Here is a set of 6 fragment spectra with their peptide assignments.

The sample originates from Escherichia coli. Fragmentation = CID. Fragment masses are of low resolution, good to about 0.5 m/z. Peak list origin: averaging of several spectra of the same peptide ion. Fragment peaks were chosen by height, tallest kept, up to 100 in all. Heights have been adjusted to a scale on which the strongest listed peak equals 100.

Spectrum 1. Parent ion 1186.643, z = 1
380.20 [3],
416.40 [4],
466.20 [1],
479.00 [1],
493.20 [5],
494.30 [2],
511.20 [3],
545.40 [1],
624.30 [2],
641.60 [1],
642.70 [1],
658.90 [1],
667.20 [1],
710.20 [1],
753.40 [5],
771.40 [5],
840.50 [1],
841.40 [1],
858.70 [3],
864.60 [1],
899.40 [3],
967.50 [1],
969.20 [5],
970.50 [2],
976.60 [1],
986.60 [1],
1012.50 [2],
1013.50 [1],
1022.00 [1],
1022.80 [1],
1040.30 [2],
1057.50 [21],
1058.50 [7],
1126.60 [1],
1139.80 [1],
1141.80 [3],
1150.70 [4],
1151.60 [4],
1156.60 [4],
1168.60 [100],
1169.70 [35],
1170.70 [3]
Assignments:
1057.50	y9
511.20	b5-18
624.30	b6-18
753.40	b7-18
1168.60	p-18
1058.50	y9 iso1
Sequence: EAQSLLEQIR (99%)
Monoisotopic mass: 1185.6354 Da
Species: Escherichia coli

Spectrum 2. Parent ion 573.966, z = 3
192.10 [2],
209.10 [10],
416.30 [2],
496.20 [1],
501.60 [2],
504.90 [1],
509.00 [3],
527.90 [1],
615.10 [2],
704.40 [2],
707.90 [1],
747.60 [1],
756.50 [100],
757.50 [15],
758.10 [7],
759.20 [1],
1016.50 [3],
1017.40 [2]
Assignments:
416.30	y3
1016.50	y8
509.00	y8(2+)
756.50	y13(2+)
209.10	b2
704.40	b7
1017.40	y8 iso1
Sequence: AHPADVLPQEMDKLR (90%)
Monoisotopic mass: 1718.8774 Da
Species: Escherichia coli

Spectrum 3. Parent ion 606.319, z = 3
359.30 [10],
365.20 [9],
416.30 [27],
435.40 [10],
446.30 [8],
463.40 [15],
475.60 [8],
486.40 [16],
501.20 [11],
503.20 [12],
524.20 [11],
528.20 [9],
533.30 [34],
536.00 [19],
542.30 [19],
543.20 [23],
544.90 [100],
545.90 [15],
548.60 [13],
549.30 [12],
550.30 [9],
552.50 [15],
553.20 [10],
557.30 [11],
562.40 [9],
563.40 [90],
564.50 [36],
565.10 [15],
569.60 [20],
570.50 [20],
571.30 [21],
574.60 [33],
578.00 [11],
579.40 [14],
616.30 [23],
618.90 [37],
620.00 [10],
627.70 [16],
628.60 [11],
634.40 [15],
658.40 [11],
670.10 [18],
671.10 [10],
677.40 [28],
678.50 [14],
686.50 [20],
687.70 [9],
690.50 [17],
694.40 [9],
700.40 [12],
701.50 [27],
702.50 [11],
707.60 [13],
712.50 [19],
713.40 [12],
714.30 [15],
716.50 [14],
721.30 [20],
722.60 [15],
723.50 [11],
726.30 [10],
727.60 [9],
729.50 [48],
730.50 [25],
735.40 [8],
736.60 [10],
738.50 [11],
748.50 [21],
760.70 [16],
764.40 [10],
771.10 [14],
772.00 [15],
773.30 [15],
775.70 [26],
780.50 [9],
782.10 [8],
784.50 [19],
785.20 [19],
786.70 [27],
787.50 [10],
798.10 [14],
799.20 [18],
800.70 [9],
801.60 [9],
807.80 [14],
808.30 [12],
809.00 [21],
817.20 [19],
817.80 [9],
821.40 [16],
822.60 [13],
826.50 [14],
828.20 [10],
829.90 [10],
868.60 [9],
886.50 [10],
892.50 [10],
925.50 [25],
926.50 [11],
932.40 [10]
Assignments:
359.30	y3
416.30	y4
563.40	y5
634.40	y6
925.50	y9
463.40	y9(2+)
544.90	y10(2+)
686.50	y13(2+)
446.30	b4
503.20	b5
729.50	b7
892.50	b8
618.90	b12-18(2+)
701.50	b13(2+) or a7
564.50	y5 iso1
730.50	b7 iso1
926.50	y9 iso1
Sequence: AINFGLIYGM[+15.9949]SAFGLAR (99%)
Monoisotopic mass: 1815.9342 Da
Species: Escherichia coli

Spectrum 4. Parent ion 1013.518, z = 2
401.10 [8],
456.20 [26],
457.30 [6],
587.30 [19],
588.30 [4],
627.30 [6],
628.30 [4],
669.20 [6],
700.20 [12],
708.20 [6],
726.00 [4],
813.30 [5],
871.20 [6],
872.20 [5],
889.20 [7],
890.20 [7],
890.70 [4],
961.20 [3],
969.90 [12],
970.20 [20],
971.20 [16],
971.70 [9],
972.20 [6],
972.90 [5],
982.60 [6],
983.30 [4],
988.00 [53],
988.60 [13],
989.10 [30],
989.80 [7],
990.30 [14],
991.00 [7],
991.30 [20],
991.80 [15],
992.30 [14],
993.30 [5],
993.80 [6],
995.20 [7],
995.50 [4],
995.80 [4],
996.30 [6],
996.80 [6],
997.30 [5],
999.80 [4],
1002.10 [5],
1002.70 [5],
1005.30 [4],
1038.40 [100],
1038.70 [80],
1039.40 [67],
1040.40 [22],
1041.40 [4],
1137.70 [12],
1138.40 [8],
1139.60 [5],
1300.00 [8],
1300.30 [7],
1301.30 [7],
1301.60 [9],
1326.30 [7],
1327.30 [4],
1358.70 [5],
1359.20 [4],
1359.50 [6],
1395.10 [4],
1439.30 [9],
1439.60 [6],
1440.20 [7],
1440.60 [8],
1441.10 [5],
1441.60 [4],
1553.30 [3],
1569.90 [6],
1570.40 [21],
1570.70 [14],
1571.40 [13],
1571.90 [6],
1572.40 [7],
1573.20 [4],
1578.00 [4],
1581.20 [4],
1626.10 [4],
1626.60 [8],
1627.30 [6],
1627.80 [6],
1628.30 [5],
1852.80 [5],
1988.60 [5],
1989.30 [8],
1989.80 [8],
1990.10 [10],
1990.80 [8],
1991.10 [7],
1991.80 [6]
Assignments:
456.20	y4
587.30	y5
700.20	y6
813.30	y7
1038.40	y9
1137.70	y10
889.20	b8
988.00	b9
1439.60	b13
1570.40	b14
708.20	b7-18
871.20	b8-18
970.20	b9-18
457.30	y4 iso1
588.30	y5 iso1
Sequence: FGEFGGMYVPQILMPALR (90%)
Monoisotopic mass: 2025.0216 Da
Species: Escherichia coli

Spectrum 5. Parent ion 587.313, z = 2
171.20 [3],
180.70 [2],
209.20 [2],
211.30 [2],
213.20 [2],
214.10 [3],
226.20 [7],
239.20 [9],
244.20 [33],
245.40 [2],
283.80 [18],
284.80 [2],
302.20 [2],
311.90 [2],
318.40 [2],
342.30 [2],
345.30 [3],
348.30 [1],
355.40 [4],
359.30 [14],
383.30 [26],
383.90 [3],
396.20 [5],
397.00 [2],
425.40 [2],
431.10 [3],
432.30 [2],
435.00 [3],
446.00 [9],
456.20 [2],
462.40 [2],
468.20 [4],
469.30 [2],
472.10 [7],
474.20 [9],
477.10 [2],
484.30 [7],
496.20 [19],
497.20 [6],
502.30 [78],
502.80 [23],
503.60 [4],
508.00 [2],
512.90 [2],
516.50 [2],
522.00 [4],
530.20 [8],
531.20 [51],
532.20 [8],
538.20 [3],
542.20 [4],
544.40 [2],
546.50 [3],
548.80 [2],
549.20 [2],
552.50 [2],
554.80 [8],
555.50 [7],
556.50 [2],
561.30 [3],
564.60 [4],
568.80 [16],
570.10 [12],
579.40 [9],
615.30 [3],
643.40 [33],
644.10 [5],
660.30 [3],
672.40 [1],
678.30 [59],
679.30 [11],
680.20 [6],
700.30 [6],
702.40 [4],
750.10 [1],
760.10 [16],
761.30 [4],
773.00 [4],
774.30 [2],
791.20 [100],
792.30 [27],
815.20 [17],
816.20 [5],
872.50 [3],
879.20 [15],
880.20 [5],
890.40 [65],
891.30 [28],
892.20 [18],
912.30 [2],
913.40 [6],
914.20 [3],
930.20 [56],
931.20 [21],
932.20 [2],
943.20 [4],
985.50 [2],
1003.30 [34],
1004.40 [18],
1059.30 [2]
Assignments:
244.20	y2
359.30	y3
474.20	y4
531.20	y5
678.30	y6
791.20	y7
890.40	y8
446.00	y8(2+)
1003.30	y9
502.30	y9(2+)
171.20	b2
383.30	b4
496.20	b5
643.40	b6
700.30	b7
815.20	b8
930.20	b9
226.20	y2-18
660.30	y6-18
774.30	y7-17
497.20	b5 iso1
532.20	y5 iso1
679.30	y6 iso1
792.30	y7 iso1
816.20	b8 iso1
891.30	y8 iso1
931.20	b9 iso1
1004.40	y9 iso1
Sequence: AVIVIM[+15.9949]GDDPK (99%)
Monoisotopic mass: 1172.6111 Da
Species: Escherichia coli

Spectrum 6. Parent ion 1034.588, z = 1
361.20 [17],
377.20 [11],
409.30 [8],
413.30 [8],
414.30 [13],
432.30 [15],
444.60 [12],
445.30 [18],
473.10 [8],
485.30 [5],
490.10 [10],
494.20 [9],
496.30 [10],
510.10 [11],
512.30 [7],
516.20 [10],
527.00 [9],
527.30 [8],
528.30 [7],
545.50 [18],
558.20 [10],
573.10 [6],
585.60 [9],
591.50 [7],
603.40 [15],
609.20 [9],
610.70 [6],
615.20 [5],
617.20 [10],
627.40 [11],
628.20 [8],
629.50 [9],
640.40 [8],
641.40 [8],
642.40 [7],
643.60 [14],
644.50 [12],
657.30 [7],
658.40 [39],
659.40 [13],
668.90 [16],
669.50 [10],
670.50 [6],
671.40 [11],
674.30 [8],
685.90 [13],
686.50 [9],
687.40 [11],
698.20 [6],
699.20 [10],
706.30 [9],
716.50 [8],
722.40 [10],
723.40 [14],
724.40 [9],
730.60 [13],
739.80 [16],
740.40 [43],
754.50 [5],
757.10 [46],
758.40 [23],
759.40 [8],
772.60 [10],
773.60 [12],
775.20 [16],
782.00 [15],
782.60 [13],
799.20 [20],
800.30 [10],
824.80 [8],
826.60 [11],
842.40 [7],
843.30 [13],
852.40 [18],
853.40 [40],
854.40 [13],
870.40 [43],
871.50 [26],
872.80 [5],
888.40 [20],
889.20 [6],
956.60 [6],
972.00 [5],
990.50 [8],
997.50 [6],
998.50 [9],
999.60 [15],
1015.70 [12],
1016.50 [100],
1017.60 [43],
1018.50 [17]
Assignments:
361.20	y3
432.30	y4
658.40	y6
377.20	b3
490.10	b4
603.40	b5
888.40	b8
527.30	y5-18
640.40	y6-18
757.10	b7-18
870.40	b8-18
1016.50	p-18
659.40	y6 iso1
871.50	b8-18 iso1
Sequence: FNDLLATLK (99%)
Monoisotopic mass: 1033.5808 Da
Species: Escherichia coli